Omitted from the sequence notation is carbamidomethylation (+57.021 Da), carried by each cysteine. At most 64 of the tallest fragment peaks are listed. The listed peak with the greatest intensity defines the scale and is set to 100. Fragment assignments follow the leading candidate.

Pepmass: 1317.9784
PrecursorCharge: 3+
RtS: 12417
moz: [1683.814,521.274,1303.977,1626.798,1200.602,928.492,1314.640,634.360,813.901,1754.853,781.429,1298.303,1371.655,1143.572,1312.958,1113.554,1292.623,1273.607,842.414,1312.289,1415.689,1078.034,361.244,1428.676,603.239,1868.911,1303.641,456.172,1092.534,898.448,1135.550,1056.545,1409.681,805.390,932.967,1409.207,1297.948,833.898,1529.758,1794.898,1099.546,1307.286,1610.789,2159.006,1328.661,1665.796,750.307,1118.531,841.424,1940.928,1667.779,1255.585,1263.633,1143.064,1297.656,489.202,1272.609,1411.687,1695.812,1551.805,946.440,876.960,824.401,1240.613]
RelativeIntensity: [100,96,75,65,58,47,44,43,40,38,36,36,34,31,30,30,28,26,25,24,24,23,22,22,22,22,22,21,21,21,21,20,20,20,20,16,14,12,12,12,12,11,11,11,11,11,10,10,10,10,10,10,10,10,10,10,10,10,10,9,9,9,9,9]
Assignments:
- 361.244: y3+
- 456.172: int PDEN
- 489.202: b4+
- 521.274: y4+
- 603.239: b5+
- 634.360: y5+
- 750.307: b6+
- 781.429: y6+
- 805.390: y14-NH3++
- 813.901: y14++
- 833.898: y15-NH3++
- 841.424: b15++
- 842.414: y15++
- 928.492: y7+
- 932.967: b17-NH3++
- 946.440: b8-H2O+
- 1056.545: y8+
- 1099.546: b20++
- 1118.531: b9-NH3+
- 1135.550: b9+
- 1143.572: y9+
- 1200.602: y10+
- 1255.585: b10-NH3+
- 1272.609: b10+
- 1312.289: p-NH3+++
- 1314.640: y11+
- 1371.655: b11+
- 1409.207: y27++
- 1411.687: b12-NH3+
- 1415.689: y12+
- 1428.676: b12+
- 1529.758: y13+
- 1626.798: y14+
- 1665.796: y15-H2O+
- 1683.814: y15+
- 1754.853: y16+
- 1794.898: b16+
- 1868.911: y17+
Top candidate: FPDENFTLK(carb)HVGPGVLSMANAGPNTNGSQFFICTIK (prob. 99%)
Formula: C176H267N47O53S2
Monoisotopic mass: 3950.9084 Da
Error: +1.3 ppm
Backbone bonds with an ion: 24 of 35
Protein: Peptidyl-prolyl cis-trans isomerase F, mitochondrial (PPIF, P30405)
Neutral mass: 3950.913 Da

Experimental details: Sample origin: Homo sapiens. Experimental condition: strain: LoVo. Proteins were subjected to digestion with trypsin. Fragmentation type: HCD.